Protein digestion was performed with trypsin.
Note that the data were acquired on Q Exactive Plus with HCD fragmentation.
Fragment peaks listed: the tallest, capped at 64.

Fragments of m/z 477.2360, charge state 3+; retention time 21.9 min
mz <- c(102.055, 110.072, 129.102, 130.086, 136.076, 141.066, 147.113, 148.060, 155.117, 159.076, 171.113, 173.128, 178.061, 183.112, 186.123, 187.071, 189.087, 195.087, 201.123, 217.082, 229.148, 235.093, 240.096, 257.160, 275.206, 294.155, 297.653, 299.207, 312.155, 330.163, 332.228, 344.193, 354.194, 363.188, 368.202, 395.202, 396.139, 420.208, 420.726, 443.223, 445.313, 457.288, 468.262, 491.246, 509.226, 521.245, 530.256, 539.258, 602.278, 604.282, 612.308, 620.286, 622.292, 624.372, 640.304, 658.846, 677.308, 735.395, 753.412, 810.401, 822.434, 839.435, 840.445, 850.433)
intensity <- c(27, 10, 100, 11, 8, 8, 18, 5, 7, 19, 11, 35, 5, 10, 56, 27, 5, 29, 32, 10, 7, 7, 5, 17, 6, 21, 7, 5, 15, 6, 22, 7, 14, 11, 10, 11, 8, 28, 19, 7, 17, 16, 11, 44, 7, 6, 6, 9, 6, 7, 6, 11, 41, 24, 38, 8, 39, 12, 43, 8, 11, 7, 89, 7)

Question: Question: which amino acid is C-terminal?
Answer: Glutamate (E).

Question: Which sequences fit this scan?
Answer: GHVTSGTLGEAGKSE
Confidence: very strong, 99%
Other possibilities: none

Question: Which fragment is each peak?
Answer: 102.055 (imm(E)), 110.072 (imm(H)), 148.060 (y1), 195.087 (b2), 217.082 (y2-18), 235.093 (y2), 257.160 (internal AGK), 294.155 (b3), 344.193 (internal AGKS), 363.188 (y3), 395.202 (b4), 420.208 (y4), 491.246 (y5), 521.245 (b6-18), 539.258 (b6), 602.278 (y6-18), 612.308 (a7), 620.286 (y6), 622.292 (b7-18), 640.304 (b7), 677.308 (y7), 810.401 (b9)

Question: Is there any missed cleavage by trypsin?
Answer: 1 missed, following K13.

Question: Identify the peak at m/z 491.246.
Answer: The signal at m/z 491.246 corresponds to y5, namely the last 5 residues (AGKSE), charge 1+.

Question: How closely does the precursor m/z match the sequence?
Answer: Compared with the calculated m/z (477.2354), the error amounts to +1.2 ppm.